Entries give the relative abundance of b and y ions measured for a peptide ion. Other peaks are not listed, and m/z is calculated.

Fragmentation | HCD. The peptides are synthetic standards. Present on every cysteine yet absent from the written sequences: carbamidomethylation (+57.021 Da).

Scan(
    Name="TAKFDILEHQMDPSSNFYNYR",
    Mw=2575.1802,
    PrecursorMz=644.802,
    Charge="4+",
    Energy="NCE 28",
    ms2=[(173.0921,6,"b2"),(175.1190,10,"y1"),(301.1870,3,"b3"),(308.1479,3,"y4 2+"),(338.1823,12,"y2"),(381.6821,8,"y5 2+"),(448.2554,5,"b4"),(452.2252,51,"y3"),(477.2309,5,"b12 3+"),(482.2196,3,"y7 2+"),(538.5925,3,"b14 3+"),(563.2824,9,"b5"),(592.3090,14,"b10 2+"),(615.2885,94,"y4"),(654.6403,4,"b17 3+"),(657.8292,8,"b11 2+"),(676.3665,7,"b6"),(715.3427,100,"b12 2+"),(762.3569,37,"y5"),(763.8690,8,"b13 2+"),(807.3851,17,"b14 2+"),(850.9011,8,"b15 2+"),(876.3999,18,"y6"),(907.9225,18,"b16 2+"),(918.4931,9,"b8"),(963.4319,8,"y7"),(981.4567,3,"b17 2+"),(1050.4640,3,"y8"),(1429.6780,7,"b12")]
)

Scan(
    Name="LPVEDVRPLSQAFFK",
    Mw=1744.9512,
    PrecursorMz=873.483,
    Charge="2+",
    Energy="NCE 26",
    ms2=[(147.1128,26,"y1"),(211.1441,17,"b2"),(294.1812,59,"y2"),(310.2125,8,"b3"),(439.2551,6,"b4"),(441.2496,28,"y3"),(512.2867,19,"y4"),(554.2820,39,"b5"),(596.8455,47,"y10 2+"),(617.8431,8,"b11 2+"),(640.3453,4,"y5"),(653.3505,75,"b6"),(653.3617,75,"b12 2+"),(654.3589,11,"y11 2+"),(718.8802,13,"y12 2+"),(726.8959,54,"b13 2+"),(768.4145,14,"y13 2+"),(800.4301,27,"b14 2+"),(809.4516,37,"b7"),(816.9409,100,"y14 2+"),(937.5142,28,"y8"),(1019.5884,12,"b9"),(1093.6152,9,"y9"),(1106.6205,4,"b10"),(1192.6837,43,"y10"),(1234.6790,16,"b11"),(1305.7162,35,"b12"),(1307.7107,9,"y11"),(1436.7533,12,"y12"),(1452.7845,56,"b13"),(1535.8217,11,"y13"),(1599.8529,27,"b14")]
)

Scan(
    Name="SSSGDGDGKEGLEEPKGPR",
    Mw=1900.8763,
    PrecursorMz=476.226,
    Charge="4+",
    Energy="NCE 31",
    ms2=[(175.0713,30,"b2"),(175.1190,9,"y1"),(272.1717,2,"y2"),(277.6741,35,"y5 2+"),(329.1932,11,"y3"),(342.1954,3,"y6 2+"),(406.7167,4,"y7 2+"),(413.8946,2,"y11 3+"),(432.9017,13,"y12 3+"),(457.2881,6,"y4"),(463.2587,2,"y8 2+"),(471.2440,3,"y13 3+"),(490.2512,23,"y14 3+"),(491.7694,11,"y9 2+"),(528.5935,18,"y15 3+"),(547.6006,44,"y16 3+"),(554.3409,22,"y5"),(556.2908,17,"y10 2+"),(576.6113,100,"y17 3+"),(605.6220,19,"y18 3+"),(648.8489,16,"y12 2+"),(683.3835,4,"y6"),(706.3624,5,"y13 2+"),(734.8732,12,"y14 2+"),(792.3867,7,"y15 2+"),(812.4261,6,"y7"),(820.8973,10,"y16 2+")]
)

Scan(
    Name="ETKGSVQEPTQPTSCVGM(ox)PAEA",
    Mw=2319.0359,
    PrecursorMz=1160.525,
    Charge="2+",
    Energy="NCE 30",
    ms2=[(219.0975,10,"y2"),(290.1347,8,"y3"),(359.1925,1,"b3"),(387.1874,100,"y4"),(416.2140,2,"b4"),(534.2228,6,"y5"),(591.2443,2,"y6"),(593.2910,1,"b11 2+"),(602.3144,4,"b6"),(690.3127,2,"y7"),(730.3730,7,"b7"),(850.3433,2,"y8"),(859.4156,17,"b8"),(865.4067,1,"b16 2+"),(893.9174,1,"b17 2+"),(937.3754,1,"y9"),(956.4683,2,"b9"),(967.4351,1,"b18 2+"),(1045.4801,1,"y20 2+"),(1051.4801,1,"b20 2+"),(1057.5160,5,"b10"),(1135.4758,11,"y11"),(1185.5746,16,"b11"),(1263.5344,1,"y12"),(1282.6273,1,"b12"),(1383.6750,1,"b13"),(1461.6349,3,"y14"),(1470.7070,1,"b14"),(1590.6775,1,"y15"),(1630.7377,1,"b15"),(1729.8062,2,"b16"),(1786.8276,1,"b17"),(1933.8630,2,"b18")]
)

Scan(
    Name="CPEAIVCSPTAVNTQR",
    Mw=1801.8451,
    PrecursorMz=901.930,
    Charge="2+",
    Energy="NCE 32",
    ms2=[(175.1190,5,"y1"),(258.0907,15,"b2"),(387.1333,41,"b3"),(458.1704,58,"b4"),(518.2681,5,"y4"),(571.2545,40,"b5"),(670.3229,15,"b6"),(886.4741,40,"y8"),(973.5061,40,"y9"),(1133.5367,83,"y10"),(1232.6052,100,"y11"),(1345.6892,32,"y12"),(1416.7263,20,"y13"),(1545.7689,5,"y14")]
)

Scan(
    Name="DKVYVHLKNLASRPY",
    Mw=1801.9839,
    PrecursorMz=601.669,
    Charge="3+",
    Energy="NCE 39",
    ms2=[(182.0812,5,"y1"),(244.1292,58,"b2"),(279.1339,63,"y2"),(297.1557,1,"y5 2+"),(343.1976,43,"b3"),(371.6978,5,"b6 2+"),(435.2350,8,"y3"),(474.7667,9,"y8 2+"),(506.2609,8,"b4"),(522.2671,29,"y4"),(531.3087,4,"y9 2+"),(549.3087,1,"b9 2+"),(593.3042,67,"y5"),(599.8382,48,"y10 2+"),(605.3293,11,"b5"),(641.3693,6,"b11 2+"),(649.3724,14,"y11 2+"),(706.3882,48,"y6"),(730.9041,11,"y12 2+"),(742.3882,7,"b6"),(780.4383,10,"y13 2+"),(820.4312,100,"y7"),(855.4723,3,"b7"),(948.5261,95,"y8"),(1061.6102,56,"y9"),(1198.6691,20,"y10"),(1297.7375,4,"y11")]
)

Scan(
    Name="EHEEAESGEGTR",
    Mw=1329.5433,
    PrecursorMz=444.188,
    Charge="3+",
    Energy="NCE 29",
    ms2=[(175.1190,27,"y1"),(260.1297,4,"y5 2+"),(267.1088,31,"b2"),(276.1666,6,"y2"),(333.1881,100,"y3"),(396.1514,17,"b3"),(462.2307,46,"y4"),(519.2521,76,"y5"),(525.1940,29,"b4"),(606.2842,78,"y6"),(725.2737,28,"b6")]
)

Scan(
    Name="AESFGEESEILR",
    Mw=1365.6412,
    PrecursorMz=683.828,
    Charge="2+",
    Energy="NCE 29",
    ms2=[(175.1190,56,"y1"),(201.0870,47,"b2"),(288.1190,29,"b3"),(288.2030,17,"y2"),(401.2871,8,"y3"),(540.2720,5,"y9 2+"),(583.7880,7,"y10 2+"),(617.3617,29,"y5"),(648.3093,6,"y11 2+"),(746.4043,38,"y6"),(875.4469,24,"y7"),(932.4683,100,"y8"),(1079.5367,24,"y9"),(1166.5688,48,"y10")]
)

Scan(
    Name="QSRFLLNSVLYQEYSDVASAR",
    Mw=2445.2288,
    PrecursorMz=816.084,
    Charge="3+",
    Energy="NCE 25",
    ms2=[(175.1190,10,"y1"),(246.1561,9,"y2"),(333.1881,33,"y3"),(372.1990,3,"b3"),(373.2214,1,"b6 2+"),(404.2252,38,"y4"),(430.2429,9,"b7 2+"),(434.7116,2,"y8 2+"),(473.7589,53,"b8 2+"),(503.2936,22,"y5"),(523.2931,46,"b9 2+"),(563.2622,14,"y10 2+"),(579.8351,47,"b10 2+"),(618.3206,34,"y6"),(632.3515,6,"b5"),(644.7938,17,"y11 2+"),(661.3668,14,"b11 2+"),(701.3359,6,"y12 2+"),(705.3526,74,"y7"),(725.3961,11,"b12 2+"),(745.4355,14,"b6"),(789.9174,30,"b13 2+"),(794.3861,2,"y14 2+"),(859.4785,10,"b7"),(868.4159,100,"y8"),(871.4490,4,"b14 2+"),(946.5105,20,"b8"),(972.4785,4,"b16 2+"),(997.4585,86,"y9"),(1045.5789,61,"b9"),(1125.5171,59,"y10"),(1158.6630,63,"b10"),(1288.5804,49,"y11"),(1321.7263,23,"b11"),(1401.6644,22,"y12"),(1449.7849,4,"b12"),(1500.7329,1,"y13"),(1578.8275,2,"b13")]
)

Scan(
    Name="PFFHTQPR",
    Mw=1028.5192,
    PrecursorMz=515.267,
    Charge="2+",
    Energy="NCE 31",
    ms2=[(175.1190,5,"y1"),(245.1284,62,"b2"),(272.1717,16,"y2"),(319.6721,32,"y5 2+"),(392.1969,12,"b3"),(393.2063,36,"y6 2+"),(400.2303,13,"y3"),(466.7405,27,"y7 2+"),(501.2780,69,"y4"),(529.2558,4,"b4"),(630.3035,2,"b5"),(638.3369,85,"y5"),(758.3621,3,"b6"),(785.4053,100,"y6"),(932.4737,33,"y7")]
)